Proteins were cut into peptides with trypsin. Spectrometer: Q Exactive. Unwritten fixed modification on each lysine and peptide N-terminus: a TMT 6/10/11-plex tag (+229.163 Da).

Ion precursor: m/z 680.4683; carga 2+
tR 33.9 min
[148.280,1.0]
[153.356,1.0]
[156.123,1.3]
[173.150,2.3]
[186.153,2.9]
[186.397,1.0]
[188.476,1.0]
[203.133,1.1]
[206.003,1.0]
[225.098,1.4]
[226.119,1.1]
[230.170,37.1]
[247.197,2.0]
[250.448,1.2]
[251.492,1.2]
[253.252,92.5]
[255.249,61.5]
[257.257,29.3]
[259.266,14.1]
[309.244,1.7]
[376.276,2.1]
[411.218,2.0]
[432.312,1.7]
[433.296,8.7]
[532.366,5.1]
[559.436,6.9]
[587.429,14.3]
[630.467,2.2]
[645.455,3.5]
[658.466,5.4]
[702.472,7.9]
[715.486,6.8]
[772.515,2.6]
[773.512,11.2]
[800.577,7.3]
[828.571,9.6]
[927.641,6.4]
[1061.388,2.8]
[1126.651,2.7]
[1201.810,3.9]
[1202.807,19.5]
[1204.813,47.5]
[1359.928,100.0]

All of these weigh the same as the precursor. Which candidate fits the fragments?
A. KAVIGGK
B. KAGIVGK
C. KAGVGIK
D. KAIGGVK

Selected: B, KAGIVGK.

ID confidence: very high, 99%
Marked peaks:
1359.928 precursor
230.170 tag ion
587.429 b1
773.512 y6
828.571 b4
433.296 y2
702.472 y5
800.577 a4
559.436 a1
715.486 b3
927.641 b5
658.466 b2
532.366 y3
645.455 y4
630.467 a2
376.276 y1